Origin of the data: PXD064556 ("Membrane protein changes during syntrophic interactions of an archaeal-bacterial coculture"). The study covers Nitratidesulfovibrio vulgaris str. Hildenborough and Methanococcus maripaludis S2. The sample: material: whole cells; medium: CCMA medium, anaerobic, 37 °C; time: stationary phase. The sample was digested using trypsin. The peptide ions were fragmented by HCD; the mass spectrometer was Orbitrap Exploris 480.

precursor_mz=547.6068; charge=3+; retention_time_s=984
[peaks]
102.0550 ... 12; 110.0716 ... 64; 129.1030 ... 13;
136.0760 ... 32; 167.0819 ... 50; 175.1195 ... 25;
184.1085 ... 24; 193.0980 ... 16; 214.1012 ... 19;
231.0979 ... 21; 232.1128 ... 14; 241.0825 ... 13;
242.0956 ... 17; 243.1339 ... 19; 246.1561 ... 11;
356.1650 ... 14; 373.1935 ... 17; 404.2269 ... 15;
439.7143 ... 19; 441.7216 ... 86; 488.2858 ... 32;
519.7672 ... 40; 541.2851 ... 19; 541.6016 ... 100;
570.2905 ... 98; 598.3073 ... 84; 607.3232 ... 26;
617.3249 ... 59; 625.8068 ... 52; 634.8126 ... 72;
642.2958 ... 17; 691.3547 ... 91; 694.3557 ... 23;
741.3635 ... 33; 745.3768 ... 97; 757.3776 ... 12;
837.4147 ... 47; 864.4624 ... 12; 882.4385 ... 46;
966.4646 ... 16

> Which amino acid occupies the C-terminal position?
Arginine (R).

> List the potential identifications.
QMLETGVHFGHQTR (0.99)

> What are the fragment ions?
y1 175.1195, y3 404.2269, y4 541.2851, y5 598.3073, y6 745.3768, y7 882.4385, y7(2+) 441.7216, y9(2+) 519.7672, y10(2+) 570.2905, y11(2+) 634.8126, y12(2+) 691.3547, b3 373.1935, y11-H2O(2+) 625.8068, b2-H2O 242.0956, b3-NH3 356.1650, b6-H2O 642.2958, b7-H2O 741.3635, b8-H2O(2+) 439.7143, a2 232.1128, precursor-H2O(3+) 541.6016, int ET 231.0979, int LE 243.1339, Imm-E 102.0550, Imm-H 110.0716

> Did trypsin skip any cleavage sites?
None.